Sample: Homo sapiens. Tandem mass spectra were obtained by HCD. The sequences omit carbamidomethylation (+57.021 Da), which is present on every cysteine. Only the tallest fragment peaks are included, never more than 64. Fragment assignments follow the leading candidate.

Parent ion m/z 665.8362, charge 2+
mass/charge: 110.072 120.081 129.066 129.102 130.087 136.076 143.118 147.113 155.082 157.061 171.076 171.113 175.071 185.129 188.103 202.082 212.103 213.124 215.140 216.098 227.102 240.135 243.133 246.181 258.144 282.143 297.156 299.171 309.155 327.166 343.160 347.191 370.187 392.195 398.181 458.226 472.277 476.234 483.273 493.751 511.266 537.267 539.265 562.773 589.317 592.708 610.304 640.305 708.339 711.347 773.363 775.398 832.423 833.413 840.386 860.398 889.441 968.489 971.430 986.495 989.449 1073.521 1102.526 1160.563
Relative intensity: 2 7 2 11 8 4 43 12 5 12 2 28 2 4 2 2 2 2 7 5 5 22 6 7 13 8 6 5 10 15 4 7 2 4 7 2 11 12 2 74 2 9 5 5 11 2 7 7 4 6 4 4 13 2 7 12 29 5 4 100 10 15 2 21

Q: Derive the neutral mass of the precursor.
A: The value is 1329.658 Da, the product of (m/z − 1.00728) and 2.

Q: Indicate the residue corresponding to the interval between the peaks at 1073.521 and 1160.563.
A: The spacing comes out at 87.042. That corresponds to serine (S), residue mass 87.032.

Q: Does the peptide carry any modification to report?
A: No modifications to list.

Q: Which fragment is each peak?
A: y1 = 147.11, y3 = 347.19, y4 = 476.23, y5 = 589.32, y6 = 775.40, y7 = 832.42, y8 = 889.44, y9 = 986.50, y9^2+ = 493.75, y10 = 1073.52, y10^2+ = 537.27, y11 = 1160.56, b2 = 171.11, b3 = 258.14, y1-18 = 129.10, y1-17 = 130.09, y4-18 = 458.23, y9-18 = 968.49, b3-18 = 240.14, b4-18 = 327.17, a2 = 143.12, PG internal = 155.08, SS-18 internal = 157.06, SS internal = 175.07, PGG internal = 212.10, LE-28 internal = 215.14, LE internal = 243.13, PGGW internal = 398.18, PGGWL internal = 511.27, PGGWLE internal = 640.31

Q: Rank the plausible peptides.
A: GLSSPGGWLEAEK
Match confidence: near certain
Competing matches: -

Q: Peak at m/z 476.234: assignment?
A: m/z 476.234 is assigned as y4, that is, the last 4 residues (EAEK), charge 1+.

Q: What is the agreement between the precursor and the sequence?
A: Calculated m/z: 665.8355; error: +1.0 ppm.